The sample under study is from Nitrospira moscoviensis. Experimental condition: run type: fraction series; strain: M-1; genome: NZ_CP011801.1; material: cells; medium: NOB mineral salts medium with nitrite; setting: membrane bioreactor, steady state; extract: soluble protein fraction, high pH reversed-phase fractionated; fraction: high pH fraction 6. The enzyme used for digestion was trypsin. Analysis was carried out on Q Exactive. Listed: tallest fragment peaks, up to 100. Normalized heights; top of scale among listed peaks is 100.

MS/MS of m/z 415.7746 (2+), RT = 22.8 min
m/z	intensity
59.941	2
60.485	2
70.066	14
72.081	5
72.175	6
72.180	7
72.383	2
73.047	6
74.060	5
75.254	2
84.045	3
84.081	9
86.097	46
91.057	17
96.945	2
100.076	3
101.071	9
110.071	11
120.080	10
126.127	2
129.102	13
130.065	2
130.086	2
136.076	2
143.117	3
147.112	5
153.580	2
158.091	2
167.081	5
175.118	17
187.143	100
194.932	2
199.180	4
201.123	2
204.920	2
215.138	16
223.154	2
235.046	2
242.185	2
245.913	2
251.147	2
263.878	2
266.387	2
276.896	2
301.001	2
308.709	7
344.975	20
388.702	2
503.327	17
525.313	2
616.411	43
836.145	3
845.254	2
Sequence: TILSLKR (toss-up, 60%) or none of these (toss-up, 40%)
Annotation:
175.118 → y1
503.327 → y4
616.411 → y5
308.709 → y5^2+
215.138 → b2
158.091 → y1-NH3
74.060 → a1
187.143 → a2
201.123 → LS internal
242.185 → LK internal
84.081 → Imm-K-NH3
86.097 → Imm-L/I